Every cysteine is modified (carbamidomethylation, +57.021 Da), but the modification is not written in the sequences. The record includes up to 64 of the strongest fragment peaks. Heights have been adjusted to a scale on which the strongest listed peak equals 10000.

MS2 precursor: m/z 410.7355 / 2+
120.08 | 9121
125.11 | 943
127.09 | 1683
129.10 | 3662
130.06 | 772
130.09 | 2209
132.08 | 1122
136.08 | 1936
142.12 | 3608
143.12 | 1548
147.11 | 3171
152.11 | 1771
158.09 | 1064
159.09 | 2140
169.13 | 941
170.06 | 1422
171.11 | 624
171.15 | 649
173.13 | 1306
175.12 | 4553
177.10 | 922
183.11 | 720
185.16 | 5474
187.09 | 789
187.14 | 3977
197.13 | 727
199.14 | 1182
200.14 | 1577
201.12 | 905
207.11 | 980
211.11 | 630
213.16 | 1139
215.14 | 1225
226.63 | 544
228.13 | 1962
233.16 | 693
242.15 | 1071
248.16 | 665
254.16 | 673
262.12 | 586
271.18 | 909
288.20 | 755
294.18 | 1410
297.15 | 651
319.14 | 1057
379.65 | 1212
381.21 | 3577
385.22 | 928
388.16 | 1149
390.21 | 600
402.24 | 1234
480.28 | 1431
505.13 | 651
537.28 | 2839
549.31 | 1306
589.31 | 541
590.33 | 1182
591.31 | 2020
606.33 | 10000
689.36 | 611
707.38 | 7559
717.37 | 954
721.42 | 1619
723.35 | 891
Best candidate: LTGFNIR (very strong)
Formula: C37H61N11O10 | Theoretical neutral mass: 819.4603 Da | Explained intensity: 39% | From protein: Centromere protein P (Cenpp, Q9CZ92) | Protein's organism: Mus musculus | Measured neutral mass: 819.456 Da
Interpreted peaks: {"imm. F": 120.08, "y1-NH3": 158.09, "y1": 175.12, "a2": 187.14, "b2-H2O": 197.13, "b2": 215.14, "y2-NH3": 271.18, "y2": 288.20, "internal GFN": 319.14, "y3-NH3": 385.22, "y3": 402.24, "y4": 549.31, "y5-NH3": 589.31, "y5": 606.33, "y6-H2O": 689.36, "y6": 707.38}

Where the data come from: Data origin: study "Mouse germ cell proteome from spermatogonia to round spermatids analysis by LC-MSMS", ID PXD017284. The sample derives from Mus musculus. Sample details: material: male germ cells; fraction: fraction 5. Protease for the digest: trypsin. Mass spectrometer Q Exactive HF, fragmentation HCD.